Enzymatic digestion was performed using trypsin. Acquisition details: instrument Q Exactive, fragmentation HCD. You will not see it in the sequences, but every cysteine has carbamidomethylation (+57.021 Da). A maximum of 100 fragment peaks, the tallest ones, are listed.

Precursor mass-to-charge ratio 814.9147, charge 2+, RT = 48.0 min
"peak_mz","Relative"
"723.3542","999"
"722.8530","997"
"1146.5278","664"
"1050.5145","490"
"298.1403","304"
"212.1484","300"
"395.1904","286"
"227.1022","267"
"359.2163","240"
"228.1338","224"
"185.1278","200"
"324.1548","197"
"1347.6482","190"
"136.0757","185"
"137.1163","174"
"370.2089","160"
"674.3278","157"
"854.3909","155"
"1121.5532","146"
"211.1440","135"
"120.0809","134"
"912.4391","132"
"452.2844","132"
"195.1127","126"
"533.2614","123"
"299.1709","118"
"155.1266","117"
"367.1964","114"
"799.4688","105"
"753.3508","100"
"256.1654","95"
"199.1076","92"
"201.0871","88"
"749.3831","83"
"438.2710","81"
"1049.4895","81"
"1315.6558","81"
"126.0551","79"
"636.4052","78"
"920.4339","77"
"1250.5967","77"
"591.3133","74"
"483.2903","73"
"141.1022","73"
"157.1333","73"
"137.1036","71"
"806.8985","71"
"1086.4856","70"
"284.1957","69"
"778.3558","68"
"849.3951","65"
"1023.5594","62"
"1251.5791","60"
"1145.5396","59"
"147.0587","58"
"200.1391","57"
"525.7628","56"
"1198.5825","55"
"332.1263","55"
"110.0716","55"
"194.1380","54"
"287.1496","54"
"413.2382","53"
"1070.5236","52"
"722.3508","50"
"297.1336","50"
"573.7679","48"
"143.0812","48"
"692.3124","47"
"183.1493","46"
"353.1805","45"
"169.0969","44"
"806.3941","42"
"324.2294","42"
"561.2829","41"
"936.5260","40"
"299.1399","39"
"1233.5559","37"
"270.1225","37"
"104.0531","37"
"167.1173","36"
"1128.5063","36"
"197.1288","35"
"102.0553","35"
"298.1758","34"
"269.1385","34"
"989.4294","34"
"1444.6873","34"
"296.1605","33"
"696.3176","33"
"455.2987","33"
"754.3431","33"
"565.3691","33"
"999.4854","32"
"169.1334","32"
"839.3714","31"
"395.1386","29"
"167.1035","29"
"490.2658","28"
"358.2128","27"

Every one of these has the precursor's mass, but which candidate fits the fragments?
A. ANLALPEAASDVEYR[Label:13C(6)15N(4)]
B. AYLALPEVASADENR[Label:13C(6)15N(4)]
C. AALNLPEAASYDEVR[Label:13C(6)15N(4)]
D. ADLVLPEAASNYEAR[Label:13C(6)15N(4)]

Option C.

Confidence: very strong
Marked peaks:
m/z 102.0553: immonium E
m/z 136.0757: immonium Y
m/z 143.0812: b2
m/z 167.1173: y1-H2O
m/z 185.1278: y1
m/z 256.1654: b3
m/z 284.1957: y2
m/z 353.1805: b4-NH3
m/z 370.2089: b4
m/z 413.2382: y3
m/z 455.2987: a5
m/z 483.2903: b5
m/z 573.7679: y10(2+)
m/z 778.3558: y6
m/z 806.3941: precursor-NH3(2+)
m/z 806.8985: precursor-NH3(2+)+i
m/z 849.3951: y7
m/z 920.4339: y8
m/z 1128.5063: y10-H2O
m/z 1146.5278: y10
m/z 1198.5825: b12-H2O
m/z 1444.6873: b14